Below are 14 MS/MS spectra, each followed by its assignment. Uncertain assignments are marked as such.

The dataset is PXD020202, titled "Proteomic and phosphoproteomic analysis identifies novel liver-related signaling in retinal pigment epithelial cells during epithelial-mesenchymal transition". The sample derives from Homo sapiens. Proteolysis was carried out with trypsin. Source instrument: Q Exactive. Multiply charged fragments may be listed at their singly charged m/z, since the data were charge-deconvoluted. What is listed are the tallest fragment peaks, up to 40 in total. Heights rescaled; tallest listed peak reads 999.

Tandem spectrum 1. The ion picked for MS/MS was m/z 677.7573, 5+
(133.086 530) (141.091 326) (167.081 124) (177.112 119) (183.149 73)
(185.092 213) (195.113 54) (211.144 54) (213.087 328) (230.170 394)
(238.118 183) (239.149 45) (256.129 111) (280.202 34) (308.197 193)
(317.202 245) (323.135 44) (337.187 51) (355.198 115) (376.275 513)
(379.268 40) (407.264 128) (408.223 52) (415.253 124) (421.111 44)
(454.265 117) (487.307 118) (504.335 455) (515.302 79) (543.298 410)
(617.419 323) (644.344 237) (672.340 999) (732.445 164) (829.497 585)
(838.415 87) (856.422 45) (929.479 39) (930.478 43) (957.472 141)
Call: [TMT6plex]-SPEEPSTPGTVVSS[Phospho]PSISTPPIVPDIQK[TMT6plex] (0.30) / [TMT6plex]-SPEEPSTPGTVVSSPSIST[Phospho]PPIVPDIQK[TMT6plex] (0.20) / [TMT6plex]-SPEEPSTPGT[Phospho]VVSSPSISTPPIVPDIQK[TMT6plex] (0.15) / [TMT6plex]-SPEEPSTPGTVVS[Phospho]SPSISTPPIVPDIQK[TMT6plex] (0.05)
Annotated peaks, taking the likeliest candidate:
  167.08 internal PS-H2O
  183.15 internal PI-CO
  185.09 internal PS
  195.11 internal PP
  211.14 internal PI
  213.09 internal PD
  230.17 tag ion
  238.12 internal TPG-H2O
  256.13 internal TPG
  308.20 internal PPI
  317.20 b1
  355.20 internal PGTV
  376.28 y1
  407.26 internal PPIV
  415.25 y5++
  454.27 internal PGTVV
  487.31 y2-NH3
  504.34 y2
  515.30 a3
  543.30 b3
  617.42 y3
  644.34 a4
  672.34 b4
  732.45 y4
  829.50 y5
  838.42 b6-H2O
  856.42 b6
  929.48 a7
  930.48 a7 isotope
  957.47 b7

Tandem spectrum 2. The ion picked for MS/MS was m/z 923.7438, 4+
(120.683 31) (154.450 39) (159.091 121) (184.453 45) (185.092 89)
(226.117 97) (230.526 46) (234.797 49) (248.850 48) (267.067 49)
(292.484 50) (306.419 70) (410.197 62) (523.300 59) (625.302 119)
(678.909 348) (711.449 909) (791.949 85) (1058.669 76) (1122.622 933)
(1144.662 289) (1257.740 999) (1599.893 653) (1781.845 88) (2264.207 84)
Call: [TMT6plex]-K[TMT6plex]EEEAVLVGGEWSPSLDGLDPQADPQVLVR (0.60)
Annotated peaks:
  159.09 imm. W
  185.09 internal SP
  226.12 internal PQ
  523.30 b5++
  678.91 b8++
  711.45 y6
  1122.62 y10
  1144.66 b6
  1257.74 b7
  1599.89 b11

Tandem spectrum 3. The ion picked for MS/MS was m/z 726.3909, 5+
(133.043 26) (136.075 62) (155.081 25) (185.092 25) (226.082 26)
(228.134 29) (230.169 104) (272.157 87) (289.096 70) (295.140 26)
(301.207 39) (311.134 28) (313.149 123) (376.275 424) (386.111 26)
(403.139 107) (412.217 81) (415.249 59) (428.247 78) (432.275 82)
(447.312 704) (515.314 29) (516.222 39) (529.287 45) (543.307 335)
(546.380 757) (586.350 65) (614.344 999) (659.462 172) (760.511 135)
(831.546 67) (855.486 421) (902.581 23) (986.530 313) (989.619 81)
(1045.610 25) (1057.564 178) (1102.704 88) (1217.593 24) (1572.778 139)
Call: [TMT6plex]-ANQAIQMAC[Carbamidomethyl]QNLVDPGSSPSQVLSAATIVAK[TMT6plex] (0.99)
Chemical formula: C149[13C]8H265N41[15N]2O50S2
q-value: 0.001
Taxon: Homo sapiens
Annotated peaks:
  133.04 imm. C(cam)
  155.08 internal PG
  185.09 internal SP
  228.13 internal NL
  230.17 tag ion
  289.10 internal C[Carbamidomethyl]Q
  295.14 internal PSQ-H2O
  301.21 b1
  313.15 internal PSQ
  376.28 y1
  403.14 internal C[Carbamidomethyl]QN
  412.22 internal PSQV
  415.25 b2
  428.25 internal SQVL
  447.31 y2
  515.31 a3
  516.22 internal C[Carbamidomethyl]QNL
  543.31 b3
  546.38 y3
  586.35 a4
  614.34 b4
  659.46 y4
  760.51 y5
  831.55 y6
  855.49 b6
  902.58 y7
  986.53 b7
  989.62 y8
  1057.56 b8
  1102.70 y9
  1217.59 b9
  1572.78 b12

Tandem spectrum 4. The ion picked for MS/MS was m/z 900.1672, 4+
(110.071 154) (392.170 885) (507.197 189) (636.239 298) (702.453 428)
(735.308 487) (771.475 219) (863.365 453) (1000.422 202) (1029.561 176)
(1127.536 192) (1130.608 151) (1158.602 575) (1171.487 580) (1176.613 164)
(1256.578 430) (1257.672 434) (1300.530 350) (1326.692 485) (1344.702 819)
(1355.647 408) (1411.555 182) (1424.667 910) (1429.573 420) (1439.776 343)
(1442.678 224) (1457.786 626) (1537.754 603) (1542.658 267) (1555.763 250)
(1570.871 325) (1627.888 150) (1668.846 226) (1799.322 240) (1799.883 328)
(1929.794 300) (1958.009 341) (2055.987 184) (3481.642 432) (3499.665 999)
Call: [TMT6plex]-K[TMT6plex]DS[Phospho]EEEVSLLGSQDIEEGNHQVEDGC[Carbamidomethyl]R (0.99)
Chemical formula: C138[13C]8H236N39[15N]2O60PS
Taxon: Homo sapiens
Annotated peaks:
  110.07 imm. H
  392.17 y3
  507.20 y4
  636.24 y5
  702.45 b2
  735.31 y6
  771.48 b3-H3PO4
  863.37 y7
  1000.42 y8
  1029.56 b5-H3PO4
  1127.54 b5
  1158.60 b6-H3PO4
  1171.49 y10
  1256.58 b6
  1257.67 b7-H3PO4
  1300.53 y11
  1344.70 b8-H3PO4
  1355.65 b7
  1411.56 y12-H2O
  1424.67 b8-H2O
  1429.57 y12
  1442.68 b8
  1457.79 b9-H3PO4
  1537.75 b9-H2O
  1542.66 y13
  1555.76 b9
  1570.87 b10-H3PO4
  1627.89 b11-H3PO4
  1668.85 b10
  1799.32 p++
  1929.79 y17
  1958.01 b14-H3PO4
  2055.99 b14

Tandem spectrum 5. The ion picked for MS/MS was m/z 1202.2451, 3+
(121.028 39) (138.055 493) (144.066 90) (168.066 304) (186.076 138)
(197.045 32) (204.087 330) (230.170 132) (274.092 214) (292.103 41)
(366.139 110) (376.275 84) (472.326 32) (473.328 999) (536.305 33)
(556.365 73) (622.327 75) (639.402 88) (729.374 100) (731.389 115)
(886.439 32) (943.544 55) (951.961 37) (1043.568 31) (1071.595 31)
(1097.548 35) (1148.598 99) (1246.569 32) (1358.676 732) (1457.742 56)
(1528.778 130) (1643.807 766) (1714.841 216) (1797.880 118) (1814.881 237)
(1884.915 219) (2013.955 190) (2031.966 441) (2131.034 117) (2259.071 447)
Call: [TMT6plex]-ERTDVIQGDDVADATSEVEVSSTSETT[Phospho]PK[TMT6plex] (0.80) / [TMT6plex]-ERTDVIQGDDVADATSEVEVSSTS[Phospho]ETTPK[TMT6plex] (0.05)
Taxon: Homo sapiens
Annotated peaks, taking the likeliest candidate:
  230.17 tag ion
  376.28 y1
  473.33 y2
  536.31 b7++
  556.37 y3-H3PO4
  622.33 b9++
  729.37 b11++
  731.39 b4
  943.54 b6
  951.96 b16++
  1071.60 b7
  1148.60 y9-H3PO4
  1246.57 y9
  1358.68 b10
  1457.74 b11
  1528.78 b12
  1643.81 b13
  1714.84 b14
  1797.88 b15-H2O
  1884.92 b16-H2O
  2013.96 b17-H2O
  2031.97 b17
  2131.03 b18

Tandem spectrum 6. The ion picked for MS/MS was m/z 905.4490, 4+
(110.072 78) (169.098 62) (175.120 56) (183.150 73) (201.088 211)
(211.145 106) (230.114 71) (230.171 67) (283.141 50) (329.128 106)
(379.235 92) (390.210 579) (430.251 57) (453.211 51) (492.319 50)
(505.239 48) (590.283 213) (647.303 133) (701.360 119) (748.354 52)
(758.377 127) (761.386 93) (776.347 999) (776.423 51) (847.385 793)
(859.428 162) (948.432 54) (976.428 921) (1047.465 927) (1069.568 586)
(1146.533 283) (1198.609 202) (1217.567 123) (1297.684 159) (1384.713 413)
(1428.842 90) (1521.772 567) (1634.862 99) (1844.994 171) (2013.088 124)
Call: [TMT6plex]-EAC[Carbamidomethyl]GEAEAVATQC[Carbamidomethyl]PAPLIHSVEPLTGPVDGGTR (0.99)
Chemical formula: C150[13C]4H249N42[15N]O53S2
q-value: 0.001
Taxon: Homo sapiens
Annotated peaks:
  110.07 imm. H
  169.10 internal PA
  175.12 y1
  183.15 internal PL-CO
  201.09 internal EA
  211.15 internal PL
  230.11 internal TQ
  230.17 tag ion
  329.13 internal C[Carbamidomethyl]PA
  379.24 internal PAPL
  390.21 y4
  430.25 b2
  453.21 internal HSVE
  492.32 internal PAPLI
  505.24 y5
  590.28 b3
  647.30 b4
  701.36 y7
  748.35 a5
  758.38 y8
  761.39 y15++
  776.35 b5
  847.39 b6
  859.43 y9
  948.43 a7
  976.43 b7
  1047.47 b8
  1069.57 y11
  1146.53 b9
  1198.61 y12
  1217.57 b10
  1297.68 y13
  1384.71 y14
  1521.77 y15
  1634.86 y16
  1844.99 y18
  2013.09 y20

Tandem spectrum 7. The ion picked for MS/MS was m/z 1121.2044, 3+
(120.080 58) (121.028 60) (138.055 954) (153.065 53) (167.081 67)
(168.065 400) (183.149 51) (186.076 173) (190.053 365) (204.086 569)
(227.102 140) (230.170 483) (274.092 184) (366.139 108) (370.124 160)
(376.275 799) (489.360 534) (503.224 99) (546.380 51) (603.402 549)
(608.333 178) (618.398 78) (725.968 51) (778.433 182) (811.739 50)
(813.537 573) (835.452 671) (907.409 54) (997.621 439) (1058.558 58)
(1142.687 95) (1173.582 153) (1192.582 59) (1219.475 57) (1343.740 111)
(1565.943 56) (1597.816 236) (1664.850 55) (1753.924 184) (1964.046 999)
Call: [TMT6plex]-M[Oxidation]QNNSSPSIS[Phospho]PNTSFTSDGSPSPLGGIK[TMT6plex] (0.40) / [TMT6plex]-M[Oxidation]QNNSS[Phospho]PSISPNTSFTSDGSPSPLGGIK[TMT6plex] (0.15) / [TMT6plex]-M[Oxidation]QNNSSPS[Phospho]ISPNTSFTSDGSPSPLGGIK[TMT6plex] (0.15) / [TMT6plex]-M[Oxidation]QNNS[Phospho]SPSISPNTSFTSDGSPSPLGGIK[TMT6plex] (0.05)
Annotated peaks, taking the likeliest candidate:
  120.08 imm. F
  230.17 tag ion
  376.28 y1
  489.36 y2
  546.38 y3
  603.40 y4
  813.54 y6
  907.41 b6
  997.62 y8
  1343.74 y12

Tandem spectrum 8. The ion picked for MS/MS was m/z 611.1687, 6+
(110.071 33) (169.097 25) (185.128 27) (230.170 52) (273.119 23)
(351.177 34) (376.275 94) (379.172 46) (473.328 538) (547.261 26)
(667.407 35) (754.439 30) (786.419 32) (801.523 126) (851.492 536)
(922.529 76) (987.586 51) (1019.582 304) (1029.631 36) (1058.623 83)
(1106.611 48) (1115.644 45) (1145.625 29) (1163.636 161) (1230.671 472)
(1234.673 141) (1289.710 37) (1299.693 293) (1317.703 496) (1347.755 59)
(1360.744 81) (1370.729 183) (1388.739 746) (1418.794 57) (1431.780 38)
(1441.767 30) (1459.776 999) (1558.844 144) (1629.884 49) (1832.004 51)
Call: [TMT6plex]-K[TMT6plex]VDEGAGDSAAVASGGAQTLALAGSPAPSGHPK[TMT6plex] (0.99)
Chemical formula: C149[13C]12H264N41[15N]3O52
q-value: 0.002
Taxon: Homo sapiens
Annotated peaks:
  110.07 imm. H
  169.10 internal PA
  185.13 internal LA
  230.17 tag ion
  273.12 internal ASGG
  376.28 y1
  379.17 internal PSGH
  473.33 y2
  547.26 internal PAPSGH
  667.41 y4
  754.44 y5
  801.52 b3
  851.49 y6
  922.53 y7
  987.59 b5
  1019.58 y8
  1058.62 b6
  1106.61 y9
  1115.64 b7
  1145.63 y10-H2O
  1163.64 y10
  1230.67 b8
  1234.67 y11
  1289.71 a9
  1299.69 b9-H2O
  1317.70 b9
  1347.76 y12
  1360.74 a10
  1370.73 b26++
  1388.74 b10
  1418.79 y13
  1431.78 a11
  1441.77 b11-H2O
  1459.78 b11
  1558.84 b12
  1629.88 b13
  1832.00 y17

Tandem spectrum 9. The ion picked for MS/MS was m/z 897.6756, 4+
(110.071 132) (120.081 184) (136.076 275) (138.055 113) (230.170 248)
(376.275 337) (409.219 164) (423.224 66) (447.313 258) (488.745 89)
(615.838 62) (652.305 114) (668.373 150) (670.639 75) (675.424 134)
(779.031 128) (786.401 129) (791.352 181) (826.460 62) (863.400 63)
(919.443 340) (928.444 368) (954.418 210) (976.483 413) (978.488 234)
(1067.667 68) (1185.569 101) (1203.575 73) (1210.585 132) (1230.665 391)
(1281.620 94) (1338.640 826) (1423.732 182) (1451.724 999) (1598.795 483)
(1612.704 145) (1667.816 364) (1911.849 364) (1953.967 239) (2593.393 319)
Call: [TMT6plex]-QNPTVGSHC[Carbamidomethyl]AGLFSTSVLGGSSS[Phospho]APNLQDYAR (0.30) / [TMT6plex]-QNPTVGSHC[Carbamidomethyl]AGLFSTSVLGGSS[Phospho]SAPNLQDYAR (0.25) / [TMT6plex]-QNPTVGSHC[Carbamidomethyl]AGLFSTS[Phospho]VLGGSSSAPNLQDYAR (0.15) / [TMT6plex]-QNPTVGSHC[Carbamidomethyl]AGLFS[Phospho]TSVLGGSSSAPNLQDYAR (0.10)
Annotated peaks, taking the likeliest candidate:
  110.07 imm. H
  120.08 imm. F
  136.08 imm. Y
  230.17 tag ion
  409.22 y3
  488.75 y8++
  652.31 y5
  826.46 b6
  928.44 b16-H2O++
  976.48 y8
  1203.58 y11-H3PO4
  1210.59 b9
  1281.62 b10
  1338.64 b11
  1423.73 a12
  1451.72 b12
  1598.80 b13
  1667.82 b14-H2O

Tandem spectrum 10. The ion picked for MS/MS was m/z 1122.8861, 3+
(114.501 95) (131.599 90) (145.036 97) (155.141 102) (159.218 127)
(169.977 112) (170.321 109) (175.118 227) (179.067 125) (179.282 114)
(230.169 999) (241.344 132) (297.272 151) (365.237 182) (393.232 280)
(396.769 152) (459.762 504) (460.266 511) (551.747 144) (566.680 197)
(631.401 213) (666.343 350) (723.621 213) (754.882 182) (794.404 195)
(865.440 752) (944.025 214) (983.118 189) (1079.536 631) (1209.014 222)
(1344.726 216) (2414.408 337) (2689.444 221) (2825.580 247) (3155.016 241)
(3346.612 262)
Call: [TMT6plex]-YLC[Carbamidomethyl]AGAVDFYNNLENFNVDK[TMT6plex]EAGER (0.90)
Chemical formula: C143[13C]8H226N36[15N]2O47S
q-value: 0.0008
Taxon: Homo sapiens
Annotated peaks:
  175.12 y1
  230.17 tag ion
  365.24 a1
  393.23 b1
  459.76 y6++
  460.27 y6++ isotope
  666.34 b3
  794.40 b5
  865.44 b6
  1079.54 b8

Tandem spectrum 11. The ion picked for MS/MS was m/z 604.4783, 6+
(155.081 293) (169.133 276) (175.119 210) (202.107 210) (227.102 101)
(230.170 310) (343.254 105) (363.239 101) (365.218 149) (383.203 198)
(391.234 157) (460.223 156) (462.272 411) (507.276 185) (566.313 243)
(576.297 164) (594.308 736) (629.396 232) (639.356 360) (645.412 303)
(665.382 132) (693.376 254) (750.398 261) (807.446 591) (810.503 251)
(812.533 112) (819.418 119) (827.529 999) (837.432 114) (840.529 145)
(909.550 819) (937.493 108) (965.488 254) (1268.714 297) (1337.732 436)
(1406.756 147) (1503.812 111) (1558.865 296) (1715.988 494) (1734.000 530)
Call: [TMT6plex]-YGGSVGSQPPPVAPEPGPVPSS[Phospho]PSQEPPTK[TMT6plex]R (0.80) / [TMT6plex]-YGGSVGSQPPPVAPEPGPVPS[Phospho]SPSQEPPTK[TMT6plex]R (0.10)
Taxon: Homo sapiens
Annotated peaks, taking the likeliest candidate:
  175.12 y1
  230.17 tag ion
  365.22 internal PPVA
  391.23 internal PPPV
  462.27 internal PPPVA
  507.28 b3
  566.31 a4
  576.30 b4-H2O
  594.31 b4
  665.38 a5
  693.38 b5
  750.40 b6
  810.50 y5-NH3
  819.42 b7-H2O
  827.53 y5
  837.43 b7
  937.49 a8
  965.49 b8
  1268.71 y9
  1337.73 y10-H3PO4

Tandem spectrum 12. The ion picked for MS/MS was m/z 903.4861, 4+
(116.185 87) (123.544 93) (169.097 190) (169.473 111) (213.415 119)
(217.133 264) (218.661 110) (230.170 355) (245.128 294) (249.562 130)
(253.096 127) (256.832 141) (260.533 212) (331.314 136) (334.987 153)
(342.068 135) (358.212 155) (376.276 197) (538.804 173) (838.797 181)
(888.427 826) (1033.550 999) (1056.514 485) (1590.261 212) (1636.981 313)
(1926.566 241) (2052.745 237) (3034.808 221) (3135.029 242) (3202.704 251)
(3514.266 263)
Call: [TMT6plex]-TGGAEDGAPAPFIAVQPFPALLDLPMGSDAVK[TMT6plex] (0.60)
Annotated peaks:
  230.17 tag ion
  358.21 internal PFI
  376.28 y1
  888.43 b8
  1033.55 y8
  1056.51 b10

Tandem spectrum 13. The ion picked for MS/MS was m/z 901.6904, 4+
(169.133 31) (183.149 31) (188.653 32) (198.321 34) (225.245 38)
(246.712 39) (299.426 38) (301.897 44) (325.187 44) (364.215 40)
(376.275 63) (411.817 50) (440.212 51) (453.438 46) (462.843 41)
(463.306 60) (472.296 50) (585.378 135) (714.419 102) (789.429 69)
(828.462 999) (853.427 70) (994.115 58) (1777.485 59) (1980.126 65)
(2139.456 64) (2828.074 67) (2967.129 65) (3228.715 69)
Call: [TMT6plex]-ELLENPVQPINDMSYFGC[Carbamidomethyl]LDSVM[Oxidation]ENSK[TMT6plex] (0.90)
Chemical formula: C150[13C]8H249N35[15N]2O52S3
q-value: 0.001
Taxon: Homo sapiens
Annotated peaks:
  325.19 internal PVQ
  376.28 y1
  440.21 internal ENPV
  463.31 y2
  472.30 b2
  585.38 b3
  714.42 b4
  789.43 y5-CH4SO
  828.46 b5
  853.43 y5

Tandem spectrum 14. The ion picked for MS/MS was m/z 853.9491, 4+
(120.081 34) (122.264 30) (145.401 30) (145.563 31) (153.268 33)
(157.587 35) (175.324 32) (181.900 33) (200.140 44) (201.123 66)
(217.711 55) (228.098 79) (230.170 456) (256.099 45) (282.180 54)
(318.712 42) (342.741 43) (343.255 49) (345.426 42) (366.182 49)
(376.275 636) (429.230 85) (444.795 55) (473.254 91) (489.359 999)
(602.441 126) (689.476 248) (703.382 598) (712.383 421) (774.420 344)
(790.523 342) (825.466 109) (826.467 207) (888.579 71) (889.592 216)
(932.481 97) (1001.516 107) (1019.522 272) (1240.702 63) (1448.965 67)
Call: [TMT6plex]-LGTSDATGSLQGDSM[Oxidation]TETVAENIVTSILK[TMT6plex] (0.90)
Chemical formula: C138[13C]8H248N34[15N]2O54S
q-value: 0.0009
Taxon: Homo sapiens
Annotated peaks:
  201.12 internal SL
  230.17 tag ion
  343.26 b1
  376.28 y1
  489.36 y2
  602.44 y3
  689.48 y4
  703.38 b5
  774.42 b6
  790.52 y5
  889.59 y6
  932.48 b8
  1001.52 b9-H2O
  1019.52 b9